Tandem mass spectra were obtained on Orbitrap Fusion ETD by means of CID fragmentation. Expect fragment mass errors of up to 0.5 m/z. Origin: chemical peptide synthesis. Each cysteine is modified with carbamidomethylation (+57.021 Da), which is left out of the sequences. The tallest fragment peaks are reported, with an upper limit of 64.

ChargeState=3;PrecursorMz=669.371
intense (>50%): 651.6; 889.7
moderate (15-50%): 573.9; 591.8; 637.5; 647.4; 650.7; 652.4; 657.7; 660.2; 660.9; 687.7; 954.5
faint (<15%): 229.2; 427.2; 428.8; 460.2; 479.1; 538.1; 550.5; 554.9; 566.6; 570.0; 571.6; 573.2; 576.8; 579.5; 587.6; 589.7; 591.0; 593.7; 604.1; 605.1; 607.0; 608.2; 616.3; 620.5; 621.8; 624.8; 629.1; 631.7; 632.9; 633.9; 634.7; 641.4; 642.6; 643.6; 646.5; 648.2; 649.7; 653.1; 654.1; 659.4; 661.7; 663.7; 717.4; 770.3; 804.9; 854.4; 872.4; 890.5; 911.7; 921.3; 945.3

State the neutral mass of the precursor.
The neutral mass is 2005.091 Da, from (m/z − 1.00728) × 3.

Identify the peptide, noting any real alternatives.
1. VEAVIHPQFLADLLSPEK (prob. 98%)

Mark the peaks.
460.2 = y4, 573.2 = y5, 872.4 = y8, 804.9 = y14++, 889.7 = y16++, 593.7 = y16+++, 954.5 = y17++, 229.2 = b2, 660.9 = b12++, 717.4 = b13++, 854.4 = y8-H2O or y15++, 663.7 = prec-H2O+++

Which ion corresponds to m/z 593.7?
It is y16+++ at m/z 593.7: the last 16 residues (AVIHPQFLADLLSPEK), charge 3+.

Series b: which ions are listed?
b2, b12 and b13.